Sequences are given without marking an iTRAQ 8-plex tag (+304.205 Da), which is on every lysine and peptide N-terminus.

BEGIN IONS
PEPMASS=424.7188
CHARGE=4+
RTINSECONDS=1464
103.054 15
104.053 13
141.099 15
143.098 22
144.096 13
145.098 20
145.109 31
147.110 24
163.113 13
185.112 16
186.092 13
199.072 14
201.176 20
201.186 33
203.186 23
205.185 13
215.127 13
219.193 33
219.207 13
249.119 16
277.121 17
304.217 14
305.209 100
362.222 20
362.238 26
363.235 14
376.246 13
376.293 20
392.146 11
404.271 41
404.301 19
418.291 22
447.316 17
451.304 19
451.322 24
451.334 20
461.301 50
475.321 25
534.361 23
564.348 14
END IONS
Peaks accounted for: [(104.053, "immonium M"), (305.209, "cleaved tag"), (376.293, "a1"), (404.271, "b1"), (451.322, "y1"), (461.301, "b2"), (534.361, "y2-CH4SO"), (564.348, "a3")]
Possible identities:
  VGMFEDDM(+15.99)K: 50%
  VGM(+15.99)FEDDMK: 35%
The doubt is over which residue is modified.
Protein: Serine hydroxymethyltransferase (glyA, A0A097QVG6) | Residues: 374-382 | Taxon: Thermococcus eurythermalis

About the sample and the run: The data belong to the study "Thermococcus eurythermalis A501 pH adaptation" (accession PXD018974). This one is from Thermococcus eurythermalis. The enzyme used for digestion was trypsin. Acquired on TripleTOF 5600.